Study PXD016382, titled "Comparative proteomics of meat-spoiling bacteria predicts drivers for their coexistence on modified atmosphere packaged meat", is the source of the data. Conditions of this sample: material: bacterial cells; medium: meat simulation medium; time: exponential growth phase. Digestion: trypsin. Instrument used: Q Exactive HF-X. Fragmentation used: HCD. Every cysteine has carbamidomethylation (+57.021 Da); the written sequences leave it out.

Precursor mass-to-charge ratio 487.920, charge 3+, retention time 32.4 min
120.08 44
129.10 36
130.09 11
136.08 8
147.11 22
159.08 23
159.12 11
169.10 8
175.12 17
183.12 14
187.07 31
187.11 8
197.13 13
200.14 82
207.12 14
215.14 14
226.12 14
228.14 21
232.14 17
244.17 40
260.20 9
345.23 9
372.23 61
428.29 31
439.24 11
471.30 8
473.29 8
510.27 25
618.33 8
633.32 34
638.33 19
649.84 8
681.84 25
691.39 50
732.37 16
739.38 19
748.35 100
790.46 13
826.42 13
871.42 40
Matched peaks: y1+ +K at 147.11, y2+ +I at 260.20, y4+ +PA at 428.29, y12++ at 638.33, y13++ +S at 681.84, b2+ +VS at 187.11, y1-H2O+ at 129.10, y1-NH3+ at 130.09, y13-CH4SO++ at 649.84, b2-H2O+ at 169.10, a2+ at 159.12
Shortlist:
#1 VSDKDGAM[Oxidation]DVPAIK (0.90)
Mods: oxidation on M8; Calculated monoisotopic mass: 1460.7181 Da; Intensity explained: 20%; Bond coverage: 5 of 13; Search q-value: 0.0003; Species: Carnobacterium maltaromaticum; Measured neutral mass: 1460.738 Da; Residues whose order the peaks leave open: D3-V10, P11-A12
Likely co-fragmented peptide: NLDCQLGR, 2+, precursor 488.24. Ions: y1+ at 175.12, b2+ at 228.14, y2+ at 232.14, y3+ at 345.23, y4+ at 473.29, y5+ at 633.32, y6+ at 748.35